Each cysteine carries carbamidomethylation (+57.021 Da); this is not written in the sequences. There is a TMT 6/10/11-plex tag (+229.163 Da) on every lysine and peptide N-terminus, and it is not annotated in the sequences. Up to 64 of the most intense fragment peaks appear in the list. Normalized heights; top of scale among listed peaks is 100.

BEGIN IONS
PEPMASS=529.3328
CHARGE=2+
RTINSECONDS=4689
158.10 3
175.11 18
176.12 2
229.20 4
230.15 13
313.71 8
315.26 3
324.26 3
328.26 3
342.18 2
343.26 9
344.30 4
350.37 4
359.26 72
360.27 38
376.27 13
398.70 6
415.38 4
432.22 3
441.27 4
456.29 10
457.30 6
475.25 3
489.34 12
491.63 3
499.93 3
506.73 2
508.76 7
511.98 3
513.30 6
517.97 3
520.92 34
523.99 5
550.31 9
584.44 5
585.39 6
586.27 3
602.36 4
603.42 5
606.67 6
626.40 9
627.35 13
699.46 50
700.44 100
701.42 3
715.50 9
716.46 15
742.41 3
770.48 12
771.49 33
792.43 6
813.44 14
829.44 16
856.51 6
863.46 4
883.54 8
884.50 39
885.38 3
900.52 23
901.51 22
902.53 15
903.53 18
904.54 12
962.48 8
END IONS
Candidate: LLQDAIR (confidence 0.50); or LLQDALR (confidence 0.50)
Precursor neutral mass: 1056.651 Da
Fragment annotation, assuming the first: 158.10: y1-NH3, 175.11: y1, 315.26: a1, 342.18: y3-NH3, 343.26: b1, 359.26: y3, 456.29: b2 or y4-H2O, 584.44: b3, 585.39: y5-NH3, 586.27: y5-NH3 isotope, 602.36: y5, 699.46: b4, 715.50: y6, 770.48: b5, 883.54: b6

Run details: Sample: Homo sapiens. Recorded for this sample: run type: fraction series; strain: Jurkat; material: cells; health: T-cell acute lymphoblastic leukemia cell line; time: 4 hours; tmt channels: vehicle (DMSO) x3, ALV1 1 µM, ALV2 1 µM; fraction: 7. Enzyme used for proteolysis: trypsin. Data were collected with CID fragmentation on Orbitrap Fusion Lumos. Low-resolution MS/MS; allow 0.5 m/z on fragment masses.